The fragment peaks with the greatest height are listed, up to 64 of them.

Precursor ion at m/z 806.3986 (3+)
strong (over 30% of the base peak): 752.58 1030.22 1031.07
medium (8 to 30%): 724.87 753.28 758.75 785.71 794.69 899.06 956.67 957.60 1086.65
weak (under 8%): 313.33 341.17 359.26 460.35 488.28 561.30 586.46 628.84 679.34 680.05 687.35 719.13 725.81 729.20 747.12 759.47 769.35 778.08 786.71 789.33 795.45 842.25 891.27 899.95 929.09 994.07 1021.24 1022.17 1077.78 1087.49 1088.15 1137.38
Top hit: SGTIFDNILVTDDEKHAEEVGK, 0.99
Modified residues: none
Explained intensity: 54%
Neutral mass: 2416.174 Da
Stretches of unproven order: S1-G2, T11-K22
Identified fragments:
mz,ion
1030.22,y18^2
956.67,y17^2
1086.65,y19^2
724.87,y19^3
899.06,y16^2
758.75,y20^3
785.71,y14^2
341.17,b4-H2O
842.25,y15^2
729.20,y13^2
679.34,y12^2
1021.24,y18-H2O^2
1077.78,y19-H2O^2

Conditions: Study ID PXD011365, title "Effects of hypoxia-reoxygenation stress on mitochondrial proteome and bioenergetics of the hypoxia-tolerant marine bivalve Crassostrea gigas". Sample species: Magallana gigas. Experimental condition: material: gill mitochondria; extract: phosphoprotein-enriched mitochondrial proteins. Digested with trypsin. MS2 resolution: low (0.5 m/z tolerance).